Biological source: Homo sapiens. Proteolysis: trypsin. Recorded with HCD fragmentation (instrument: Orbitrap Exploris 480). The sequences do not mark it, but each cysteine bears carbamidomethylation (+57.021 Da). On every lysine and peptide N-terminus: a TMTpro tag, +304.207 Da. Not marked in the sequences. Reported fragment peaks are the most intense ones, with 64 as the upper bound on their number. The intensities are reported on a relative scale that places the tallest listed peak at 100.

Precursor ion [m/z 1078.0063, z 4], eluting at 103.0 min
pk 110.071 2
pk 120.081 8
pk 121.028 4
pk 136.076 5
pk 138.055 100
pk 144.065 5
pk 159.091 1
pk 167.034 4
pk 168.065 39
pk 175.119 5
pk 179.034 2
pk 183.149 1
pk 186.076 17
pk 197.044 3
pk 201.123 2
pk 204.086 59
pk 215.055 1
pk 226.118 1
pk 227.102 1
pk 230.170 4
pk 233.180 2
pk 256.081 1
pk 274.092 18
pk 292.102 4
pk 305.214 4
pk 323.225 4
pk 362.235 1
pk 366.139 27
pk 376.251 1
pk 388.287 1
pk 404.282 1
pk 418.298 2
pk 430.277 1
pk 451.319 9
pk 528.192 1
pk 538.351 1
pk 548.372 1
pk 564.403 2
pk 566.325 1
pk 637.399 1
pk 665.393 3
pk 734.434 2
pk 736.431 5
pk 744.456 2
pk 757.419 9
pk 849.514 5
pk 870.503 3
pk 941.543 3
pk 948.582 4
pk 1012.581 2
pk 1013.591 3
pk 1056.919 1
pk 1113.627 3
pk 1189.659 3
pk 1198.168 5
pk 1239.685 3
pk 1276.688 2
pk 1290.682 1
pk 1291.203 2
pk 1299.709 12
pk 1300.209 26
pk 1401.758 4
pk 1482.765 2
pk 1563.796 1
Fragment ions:
- y1, 175.12
- y4, 430.28
- y7, 757.42
- y8, 870.50
- y9, 941.54
- y10, 1012.58
- y11, 1113.63
- y12, 1276.69
- b1, 362.24
- b3, 566.33
- b4, 665.39
- b5, 736.43
- b6, 849.51
- b7, 948.58
- a4, 637.40
- HexNAc fragment oxonium, 138.06
- HexNAc fragment oxonium, 144.07
- HexNAc-2H2O oxonium, 168.07
- HexNAc-H2O oxonium, 186.08
- HexNAc oxonium, 204.09
- NeuAc-H2O oxonium, 274.09
- NeuAc oxonium, 292.10
- HexHexNAc oxonium, 366.14
- Hex2HexNAc oxonium, 528.19
- Y0^2, 1198.17
- Y1^2, 1299.71
- imm. F, 120.08
- imm. Y, 136.08
- tag ion, 305.21
- y10+i, 1013.59
- Y1^2+i, 1300.21
Rank 1: GFGVAIVGN[Glycan:HexNAc4Hex5NeuAc1]YTAALPTEAALR
Assignment confidence: high
Competing matches: none in contention
Chemical formula: C176[13C]7H295N31[15N]2O84
Theoretical neutral mass: 4308.0002 Da
Precursor error: -1.0 ppm
Explained intensity: 84%
Bond coverage: 14 of 20
From protein: N-acetylmuramoyl-L-alanine amidase (PGLYRP2, Q96PD5)
Position in protein: 477-497
Taxon: Homo sapiens
Order not fixed by the main ion series: F2-G3, G8-N9, P15-E17, A18-L20